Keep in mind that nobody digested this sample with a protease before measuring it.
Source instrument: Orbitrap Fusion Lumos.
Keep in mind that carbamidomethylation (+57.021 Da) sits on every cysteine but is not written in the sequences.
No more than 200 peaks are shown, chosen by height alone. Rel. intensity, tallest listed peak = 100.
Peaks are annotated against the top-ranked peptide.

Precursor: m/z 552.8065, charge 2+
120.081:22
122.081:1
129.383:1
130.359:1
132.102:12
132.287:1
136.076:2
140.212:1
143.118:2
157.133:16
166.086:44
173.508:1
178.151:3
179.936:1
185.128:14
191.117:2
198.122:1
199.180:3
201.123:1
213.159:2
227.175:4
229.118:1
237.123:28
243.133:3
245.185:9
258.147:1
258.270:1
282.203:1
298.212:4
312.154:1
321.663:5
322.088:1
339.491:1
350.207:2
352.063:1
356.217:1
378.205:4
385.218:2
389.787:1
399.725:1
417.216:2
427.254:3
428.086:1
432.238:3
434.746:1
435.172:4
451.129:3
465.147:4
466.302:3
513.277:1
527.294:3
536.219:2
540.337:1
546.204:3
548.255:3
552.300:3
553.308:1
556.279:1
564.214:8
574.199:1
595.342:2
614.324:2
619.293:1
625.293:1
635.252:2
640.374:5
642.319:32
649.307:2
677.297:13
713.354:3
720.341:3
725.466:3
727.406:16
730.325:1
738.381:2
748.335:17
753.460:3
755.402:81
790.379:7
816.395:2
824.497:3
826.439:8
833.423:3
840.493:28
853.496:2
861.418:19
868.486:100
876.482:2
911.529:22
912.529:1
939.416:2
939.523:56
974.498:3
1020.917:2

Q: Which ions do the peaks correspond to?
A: {"166.086": "y1 +F", "237.123": "y2 +A", "350.207": "y3 +L", "229.118": "b2 +DL", "385.218": "b3 +R", "513.277": "b4 +Q", "642.319": "b5 +E", "321.663": "b5 2+", "755.402": "b6 +L", "378.205": "b6 2+", "868.486": "b7 +L", "434.746": "b7 2+", "939.523": "b8 +A", "625.293": "b5-NH3", "738.381": "b6-NH3", "201.123": "a2", "614.324": "a5", "727.406": "a6", "840.493": "a7", "911.529": "a8", "157.133": "int LA-CO", "185.128": "int LA", "199.180": "int LL-CO", "227.175": "int LL", "243.133": "int EL", "298.212": "int LLA", "356.217": "int ELL", "427.254": "int ELLA", "527.294": "int LRQE", "120.081": "imm. F", "912.529": "a8 isotope"}

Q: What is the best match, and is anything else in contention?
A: DLRQELLAF, probability 0.99

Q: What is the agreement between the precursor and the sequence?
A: m/z calculated: 552.8060. Resulting error: +0.8 ppm.

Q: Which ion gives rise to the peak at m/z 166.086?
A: The peak at m/z 166.086 is assigned to y1, which represents the last residue (F), charge 1+.

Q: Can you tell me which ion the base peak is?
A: m/z: 868.486 | Ion: b7 | Description: the first 7 residues (DLRQELL), charge 1+